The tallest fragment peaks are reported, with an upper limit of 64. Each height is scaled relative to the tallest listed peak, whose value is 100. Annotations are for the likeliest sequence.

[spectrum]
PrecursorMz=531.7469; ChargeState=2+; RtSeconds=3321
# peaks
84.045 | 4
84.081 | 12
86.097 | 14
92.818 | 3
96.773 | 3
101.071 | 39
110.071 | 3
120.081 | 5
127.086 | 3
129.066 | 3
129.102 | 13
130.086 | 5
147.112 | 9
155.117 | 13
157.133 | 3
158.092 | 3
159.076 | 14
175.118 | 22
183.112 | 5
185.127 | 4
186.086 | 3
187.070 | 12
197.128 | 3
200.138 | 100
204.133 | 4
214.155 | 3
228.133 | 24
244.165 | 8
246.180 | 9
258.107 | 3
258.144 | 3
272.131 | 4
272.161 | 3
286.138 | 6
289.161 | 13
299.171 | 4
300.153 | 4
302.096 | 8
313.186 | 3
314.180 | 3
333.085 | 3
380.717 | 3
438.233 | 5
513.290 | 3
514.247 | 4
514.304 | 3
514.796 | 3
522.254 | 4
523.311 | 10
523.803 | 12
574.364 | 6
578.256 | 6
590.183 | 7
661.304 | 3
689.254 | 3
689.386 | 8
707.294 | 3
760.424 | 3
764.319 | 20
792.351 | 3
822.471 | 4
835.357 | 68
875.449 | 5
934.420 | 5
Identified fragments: y1 +K at 147.112, y2 +V at 246.180, y5 +C(+57.02)GD at 578.256, y6 +E at 707.294, y7 +G at 764.319, y8 +A at 835.357, y9 +V at 934.420, b1 +(+57.02)-A at 129.066, b2 +V at 228.133, b3 +A at 299.171, y1-H2O at 129.102, y1-NH3 at 130.086, a1 at 101.071, a2 at 200.138, internal GE-CO at 159.076, internal GE at 187.070, internal AGE at 258.107, internal C(+57.02)GD at 333.085, imm(E-H2O) at 84.045, imm(K-NH3) at 84.081
Potential peptides:
- (+57.02)-AVAGEC(+57.02)GDVK	good, 85%
- something else	speculative, 15%
Modifications: carbamidomethylation on the N-terminus and carbamidomethylation on C6
Error: -1.8 ppm
Bond coverage: 7 of 9
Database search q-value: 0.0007
Neutral mass: 1061.479 Da
Residues whose order the peaks leave open: C6-D8

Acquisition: Conditions of this sample: organism: Synechococcus; treatment: cyanophage infection. The digesting enzyme was trypsin. Which instrument and fragmentation? Q Exactive and HCD.